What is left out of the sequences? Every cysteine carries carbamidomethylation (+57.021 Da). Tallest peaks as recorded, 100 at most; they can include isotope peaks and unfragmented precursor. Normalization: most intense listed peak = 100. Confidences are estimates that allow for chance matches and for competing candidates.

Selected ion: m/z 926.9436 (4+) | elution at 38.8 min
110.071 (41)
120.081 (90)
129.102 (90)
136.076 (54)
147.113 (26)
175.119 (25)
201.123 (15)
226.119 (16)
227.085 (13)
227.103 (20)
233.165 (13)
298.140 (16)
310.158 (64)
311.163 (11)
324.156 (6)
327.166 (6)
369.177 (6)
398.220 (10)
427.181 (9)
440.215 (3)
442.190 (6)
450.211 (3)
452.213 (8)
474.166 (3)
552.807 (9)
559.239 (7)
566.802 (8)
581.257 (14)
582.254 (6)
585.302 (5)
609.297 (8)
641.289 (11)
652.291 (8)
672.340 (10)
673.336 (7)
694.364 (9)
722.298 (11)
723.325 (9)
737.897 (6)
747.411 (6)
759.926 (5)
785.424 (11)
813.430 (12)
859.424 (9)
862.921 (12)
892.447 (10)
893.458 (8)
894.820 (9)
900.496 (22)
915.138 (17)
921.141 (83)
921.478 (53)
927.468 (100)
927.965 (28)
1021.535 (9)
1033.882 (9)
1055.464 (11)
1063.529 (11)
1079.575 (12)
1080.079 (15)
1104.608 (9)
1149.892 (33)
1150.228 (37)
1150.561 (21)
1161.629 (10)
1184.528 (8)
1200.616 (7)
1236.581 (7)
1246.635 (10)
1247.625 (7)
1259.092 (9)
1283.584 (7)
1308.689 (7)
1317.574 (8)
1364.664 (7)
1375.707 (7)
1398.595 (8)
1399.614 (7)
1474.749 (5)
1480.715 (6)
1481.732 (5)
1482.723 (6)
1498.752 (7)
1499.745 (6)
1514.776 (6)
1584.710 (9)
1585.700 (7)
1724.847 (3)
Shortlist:
1. LFYHKPQFAILDECTSAVSVDVEGYIYSHCR (fairly confident, 90%)
PTMs: only the fixed ones
Elemental formula: C167H246N42O50S2
Mass error: +0.4 ppm
Intensity explained: 22%
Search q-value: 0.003
Source protein: ATP-binding cassette sub-family D member 3 (ABCD3, P28288)
Observed mass: 3703.745 Da
Order taken from the database: L1-A9, I10-V18, S19-V20, G24-I26, S28-C30
Fragment ions:
- y1, 175.119
- y4, 559.239
- y5, 722.298
- y8, 1055.464
- y9, 1184.528
- y10, 1283.584
- y11, 1398.595
- y13, 1584.710
- b9²⁺, 566.802
- b5-NH3, 672.340
- a2, 233.165
- int. YIY, 440.215
- Imm-H, 110.071
- Imm-F, 120.081
- Imm-Y, 136.076
- y13+i, 1585.700

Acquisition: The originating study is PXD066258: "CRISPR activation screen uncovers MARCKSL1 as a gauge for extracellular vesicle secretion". Sample organism: Homo sapiens. The protease used was trypsin. Fragmented using HCD.